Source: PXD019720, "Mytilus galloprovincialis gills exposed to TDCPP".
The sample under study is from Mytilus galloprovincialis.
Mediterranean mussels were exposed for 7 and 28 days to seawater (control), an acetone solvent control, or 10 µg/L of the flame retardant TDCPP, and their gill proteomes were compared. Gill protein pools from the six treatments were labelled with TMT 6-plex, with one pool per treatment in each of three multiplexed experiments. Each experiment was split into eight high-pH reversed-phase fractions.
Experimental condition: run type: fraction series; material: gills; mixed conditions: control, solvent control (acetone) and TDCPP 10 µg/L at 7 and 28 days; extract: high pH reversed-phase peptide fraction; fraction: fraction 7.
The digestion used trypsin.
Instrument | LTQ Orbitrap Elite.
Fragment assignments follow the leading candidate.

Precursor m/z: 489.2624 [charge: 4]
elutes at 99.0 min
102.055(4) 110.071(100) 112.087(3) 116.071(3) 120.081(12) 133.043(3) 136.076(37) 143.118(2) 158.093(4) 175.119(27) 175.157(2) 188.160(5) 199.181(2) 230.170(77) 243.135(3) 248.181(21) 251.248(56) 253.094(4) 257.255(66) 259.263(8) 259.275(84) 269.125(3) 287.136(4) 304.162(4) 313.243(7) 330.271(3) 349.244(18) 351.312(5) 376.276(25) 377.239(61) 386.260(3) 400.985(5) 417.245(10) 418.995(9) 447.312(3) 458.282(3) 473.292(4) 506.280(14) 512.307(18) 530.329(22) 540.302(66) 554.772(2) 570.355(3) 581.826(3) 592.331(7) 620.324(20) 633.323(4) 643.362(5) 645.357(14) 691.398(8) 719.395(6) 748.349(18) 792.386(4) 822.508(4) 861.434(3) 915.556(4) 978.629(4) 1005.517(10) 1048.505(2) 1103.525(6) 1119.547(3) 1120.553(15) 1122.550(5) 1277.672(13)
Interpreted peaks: 102.055 imm. E, 110.071 imm. H, 112.087 imm. R-NH3, 120.081 imm. F, 133.043 imm. C(cam), 136.076 imm. Y, 158.093 y1-NH3, 175.119 y1, 230.170 tag ion, 243.135 internal LE, 253.094 internal HD, 287.136 y2-NH3, 304.162 y2, 349.244 a1, 377.239 b1, 417.245 y3, 473.292 internal K[TMT6plex]D, 512.307 a2, 530.329 y4, 540.302 b2, 581.826 y7++, 633.323 internal DC[Carbamidomethyl]K[TMT6plex], 645.357 y5, 748.349 internal DC[Carbamidomethyl]K[TMT6plex]D, 792.386 b4, 1277.672 y8
Proposed peptide: [TMT6plex]-FYHDC[Carbamidomethyl]K[TMT6plex]DLLER
Posterior probability: 0.99
PTMs: a TMT 6/10/11-plex tag on the N-terminus, carbamidomethylation on C5 and a TMT 6/10/11-plex tag on K6
Calculated monoisotopic mass: 1953.0184 Da
Share of listed intensity explained: 55%
Cleavages seen: 9 of 10
From protein: Spectrin beta chain (MGAL_10B079156, A0A8B6DFL6)
Organism: Mytilus galloprovincialis
Residues whose order the peaks leave open: C5-K6